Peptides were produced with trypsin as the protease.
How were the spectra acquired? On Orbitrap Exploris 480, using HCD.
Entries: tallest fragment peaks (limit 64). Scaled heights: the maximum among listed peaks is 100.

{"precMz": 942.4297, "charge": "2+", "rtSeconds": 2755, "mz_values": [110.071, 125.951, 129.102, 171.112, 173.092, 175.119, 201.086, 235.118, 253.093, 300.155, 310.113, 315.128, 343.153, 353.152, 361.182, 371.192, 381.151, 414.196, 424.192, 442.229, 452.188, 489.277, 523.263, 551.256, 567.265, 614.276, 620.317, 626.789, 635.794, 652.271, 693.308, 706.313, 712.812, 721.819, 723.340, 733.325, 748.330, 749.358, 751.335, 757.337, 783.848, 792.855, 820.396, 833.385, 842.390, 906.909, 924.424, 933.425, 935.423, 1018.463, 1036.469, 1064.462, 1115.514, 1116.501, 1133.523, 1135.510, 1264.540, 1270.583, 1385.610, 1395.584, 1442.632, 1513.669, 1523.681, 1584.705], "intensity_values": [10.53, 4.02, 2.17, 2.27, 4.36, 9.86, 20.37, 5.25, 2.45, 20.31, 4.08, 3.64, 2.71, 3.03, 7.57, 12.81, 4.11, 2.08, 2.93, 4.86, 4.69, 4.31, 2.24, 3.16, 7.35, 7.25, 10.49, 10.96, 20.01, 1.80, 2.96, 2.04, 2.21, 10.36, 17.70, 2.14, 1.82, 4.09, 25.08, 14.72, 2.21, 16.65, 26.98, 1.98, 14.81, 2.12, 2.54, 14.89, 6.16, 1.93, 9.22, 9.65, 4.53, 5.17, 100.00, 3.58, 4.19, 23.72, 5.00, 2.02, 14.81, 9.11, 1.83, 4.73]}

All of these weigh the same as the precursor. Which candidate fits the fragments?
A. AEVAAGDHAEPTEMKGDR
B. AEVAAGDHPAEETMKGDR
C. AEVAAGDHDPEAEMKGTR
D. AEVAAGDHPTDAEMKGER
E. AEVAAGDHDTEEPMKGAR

Option D, AEVAAGDHPTDAEMKGER. Matching b and y ions: 21 for A, 22 for B, 21 for C, 32 for D and 21 for E.

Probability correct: 99%
Peak labels: 110.071 [imm H] | 171.112 [internal VA] | 173.092 [a2] | 175.119 [y1] | 201.086 [b2] | 235.118 [internal HP] | 253.093 [internal DH] | 300.155 [b3] | 310.113 [internal GDH] | 315.128 [internal AAGD] | 361.182 [y3] | 371.192 [b4] | 381.151 [internal AGDH] | 442.229 [b5] | 489.277 [y4] | 567.265 [y10²⁺] | 614.276 [b7] | 620.317 [y5] | 626.789 [y11-H2O²⁺] | 635.794 [y11²⁺] | 693.308 [y12²⁺] | 712.812 [y13-H2O²⁺] | 721.819 [y13²⁺] | 723.340 [a8] | 733.325 [b8-H2O] | 748.330 [y14-H2O²⁺] | 749.358 [y6] | 751.335 [b8] | 757.337 [y14²⁺] | 783.848 [y15-H2O²⁺] | 792.855 [y15²⁺] | 820.396 [y7] | 833.385 [y16-H2O²⁺] | 842.390 [y16²⁺] | 906.909 [y17²⁺] | 933.425 [precursor-H2O²⁺] | 935.423 [y8] | 1018.463 [y9-H2O] | 1036.469 [y9] | 1064.462 [b11] | 1115.514 [y10-H2O] | 1116.501 [y10-NH3] | 1133.523 [y10] | 1264.540 [b13] | 1270.583 [y11] | 1385.610 [y12] | 1395.584 [b14] | 1442.632 [y13] | 1513.669 [y14] | 1523.681 [b15] | 1584.705 [y15]